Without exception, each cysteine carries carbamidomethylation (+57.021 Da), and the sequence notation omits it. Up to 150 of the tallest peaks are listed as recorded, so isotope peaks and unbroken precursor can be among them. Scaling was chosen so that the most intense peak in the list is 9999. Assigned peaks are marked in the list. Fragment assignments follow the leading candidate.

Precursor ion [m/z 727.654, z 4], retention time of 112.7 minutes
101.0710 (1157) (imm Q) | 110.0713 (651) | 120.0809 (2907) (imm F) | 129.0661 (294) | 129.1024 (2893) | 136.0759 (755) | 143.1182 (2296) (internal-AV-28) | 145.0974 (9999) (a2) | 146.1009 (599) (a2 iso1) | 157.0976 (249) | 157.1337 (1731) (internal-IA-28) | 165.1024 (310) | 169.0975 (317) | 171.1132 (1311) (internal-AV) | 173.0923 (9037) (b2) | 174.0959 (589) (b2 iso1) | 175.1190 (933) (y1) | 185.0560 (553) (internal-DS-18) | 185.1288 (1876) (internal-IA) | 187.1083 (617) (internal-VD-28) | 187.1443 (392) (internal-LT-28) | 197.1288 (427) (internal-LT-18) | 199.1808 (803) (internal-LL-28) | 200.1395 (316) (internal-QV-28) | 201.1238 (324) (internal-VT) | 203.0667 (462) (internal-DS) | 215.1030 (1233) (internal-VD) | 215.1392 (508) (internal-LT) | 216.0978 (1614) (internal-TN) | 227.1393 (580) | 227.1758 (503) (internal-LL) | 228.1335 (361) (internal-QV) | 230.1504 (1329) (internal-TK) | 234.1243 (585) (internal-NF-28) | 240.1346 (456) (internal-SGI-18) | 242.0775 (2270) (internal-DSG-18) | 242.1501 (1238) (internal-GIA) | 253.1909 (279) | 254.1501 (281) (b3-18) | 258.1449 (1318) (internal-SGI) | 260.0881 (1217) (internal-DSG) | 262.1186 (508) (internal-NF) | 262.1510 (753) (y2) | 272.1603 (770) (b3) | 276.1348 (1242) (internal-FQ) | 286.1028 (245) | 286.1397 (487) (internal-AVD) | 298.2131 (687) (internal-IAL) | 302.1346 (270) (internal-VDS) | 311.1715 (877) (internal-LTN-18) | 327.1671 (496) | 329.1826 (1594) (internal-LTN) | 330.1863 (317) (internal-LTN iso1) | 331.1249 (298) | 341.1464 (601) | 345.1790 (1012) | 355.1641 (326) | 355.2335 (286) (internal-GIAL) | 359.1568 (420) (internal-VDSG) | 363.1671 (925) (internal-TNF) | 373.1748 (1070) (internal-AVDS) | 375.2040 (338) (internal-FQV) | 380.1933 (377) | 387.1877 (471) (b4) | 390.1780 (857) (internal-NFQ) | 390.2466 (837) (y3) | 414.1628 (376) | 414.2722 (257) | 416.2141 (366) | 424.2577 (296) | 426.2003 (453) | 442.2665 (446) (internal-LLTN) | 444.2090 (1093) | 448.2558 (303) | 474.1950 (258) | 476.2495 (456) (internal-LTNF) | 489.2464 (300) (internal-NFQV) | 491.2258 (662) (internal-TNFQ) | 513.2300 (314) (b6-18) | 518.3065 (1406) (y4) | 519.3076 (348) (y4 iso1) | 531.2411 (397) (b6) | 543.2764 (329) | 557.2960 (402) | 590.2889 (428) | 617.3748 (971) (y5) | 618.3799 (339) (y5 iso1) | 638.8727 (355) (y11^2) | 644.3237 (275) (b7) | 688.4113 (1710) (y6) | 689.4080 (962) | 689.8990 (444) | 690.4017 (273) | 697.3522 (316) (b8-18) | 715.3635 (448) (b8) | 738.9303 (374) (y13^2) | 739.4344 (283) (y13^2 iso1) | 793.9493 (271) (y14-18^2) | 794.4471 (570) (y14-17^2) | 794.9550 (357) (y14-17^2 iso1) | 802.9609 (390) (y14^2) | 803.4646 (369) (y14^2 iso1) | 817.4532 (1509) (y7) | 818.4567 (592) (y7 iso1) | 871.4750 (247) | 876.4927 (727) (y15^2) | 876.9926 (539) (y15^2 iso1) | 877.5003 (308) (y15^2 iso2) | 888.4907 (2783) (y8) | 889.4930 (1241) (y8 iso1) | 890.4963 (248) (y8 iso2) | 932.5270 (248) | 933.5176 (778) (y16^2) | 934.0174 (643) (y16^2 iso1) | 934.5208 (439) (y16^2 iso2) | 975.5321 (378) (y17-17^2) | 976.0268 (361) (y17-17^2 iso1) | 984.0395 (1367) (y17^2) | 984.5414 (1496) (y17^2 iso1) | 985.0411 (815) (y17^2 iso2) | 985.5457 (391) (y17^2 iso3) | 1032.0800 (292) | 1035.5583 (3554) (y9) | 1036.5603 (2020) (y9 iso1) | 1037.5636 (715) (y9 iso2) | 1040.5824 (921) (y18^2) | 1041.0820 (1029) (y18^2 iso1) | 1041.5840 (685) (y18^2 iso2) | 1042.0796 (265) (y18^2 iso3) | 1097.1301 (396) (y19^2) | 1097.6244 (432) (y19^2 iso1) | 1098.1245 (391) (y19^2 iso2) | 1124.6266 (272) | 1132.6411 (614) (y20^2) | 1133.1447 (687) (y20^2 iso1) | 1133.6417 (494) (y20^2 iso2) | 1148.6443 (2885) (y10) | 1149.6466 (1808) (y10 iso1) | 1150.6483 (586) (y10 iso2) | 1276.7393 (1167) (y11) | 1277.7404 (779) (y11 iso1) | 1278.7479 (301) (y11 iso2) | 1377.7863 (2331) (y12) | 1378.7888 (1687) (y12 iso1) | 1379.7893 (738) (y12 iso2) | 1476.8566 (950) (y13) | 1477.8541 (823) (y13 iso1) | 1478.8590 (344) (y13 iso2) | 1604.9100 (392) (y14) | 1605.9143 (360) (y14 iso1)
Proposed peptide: TAVDSGIALLTNFQVTKLFAEAVQKSR
Probability correct: 98%
Modified residues: none | Monoisotopic mass: 2906.5866 Da | Matched intensity: 87% | Backbone bonds with an ion: 24 of 26 | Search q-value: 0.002 | Species: Mus musculus | Order taken from the database: T1-A2, S5-G6

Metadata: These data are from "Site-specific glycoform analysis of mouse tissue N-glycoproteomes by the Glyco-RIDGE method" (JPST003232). The sample comes from Mus musculus. Digest: trypsin. Tandem mass spectra were obtained on LTQ Orbitrap Velos.